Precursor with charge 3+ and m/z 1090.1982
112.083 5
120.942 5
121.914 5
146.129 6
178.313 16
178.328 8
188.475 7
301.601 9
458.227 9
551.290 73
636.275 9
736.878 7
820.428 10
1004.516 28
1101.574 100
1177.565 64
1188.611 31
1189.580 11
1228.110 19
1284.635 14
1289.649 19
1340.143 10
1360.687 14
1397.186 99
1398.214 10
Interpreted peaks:
820.428 → y8
1004.516 → y10 +PS
1101.574 → y11 +P
551.290 → y11(2+)
1188.611 → y12 +S
1289.649 → y13 +T
1360.687 → y14 +A
1177.565 → y23(2+)
1284.635 → y25(2+) +LT
1397.186 → y27(2+) +PQ
1340.143 → y26-NH3(2+)
458.227 → b5-H2O
636.275 → internal-PNSEHA
Rank 1: LSSTSPQLTPNSEHANPFATSPPSPSSGFLGR (prob. 90%)
Modified residues: none | Share of listed intensity explained: 81% | Backbone bonds with an ion: 9 of 31 | Order not shown by the fragments: L1-S5, P6-Q7, L8-T9, P10-F18, P23-S24, P25-R32

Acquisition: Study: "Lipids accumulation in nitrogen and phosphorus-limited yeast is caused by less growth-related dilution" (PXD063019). The study covers Yarrowia lipolytica and Rhodotorula toruloides. Sample conditions: strain: IFO0880; material: cells; method: label-free data-dependent acquisition, Orbitrap Fusion Lumos. Digest: trypsin. MS2 fragmentation method: HCD.